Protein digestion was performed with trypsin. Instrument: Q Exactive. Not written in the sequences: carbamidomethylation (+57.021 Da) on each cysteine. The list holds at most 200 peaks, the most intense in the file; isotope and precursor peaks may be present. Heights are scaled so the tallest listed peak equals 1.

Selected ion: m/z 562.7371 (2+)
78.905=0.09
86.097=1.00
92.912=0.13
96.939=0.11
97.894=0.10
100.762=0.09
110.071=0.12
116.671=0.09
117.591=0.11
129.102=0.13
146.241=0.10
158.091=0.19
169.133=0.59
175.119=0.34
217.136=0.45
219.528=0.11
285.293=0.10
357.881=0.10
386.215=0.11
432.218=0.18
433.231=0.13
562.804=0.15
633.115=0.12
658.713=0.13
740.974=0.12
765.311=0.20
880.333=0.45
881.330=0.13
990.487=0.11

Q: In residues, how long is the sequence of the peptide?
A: The peptide has 9 residues.

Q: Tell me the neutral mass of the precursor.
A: In daltons, 1123.460, from (m/z − 1.00728) × 2.

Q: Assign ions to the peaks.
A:
  86.097 imm L/I
  217.136 a2
  880.333 y7
  175.119 y1
  765.311 y6
  158.091 y1-NH3
  432.218 y3
  881.330 y7 13C

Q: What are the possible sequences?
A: IMDSMDQER - almost certain

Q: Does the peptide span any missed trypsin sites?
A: There are none.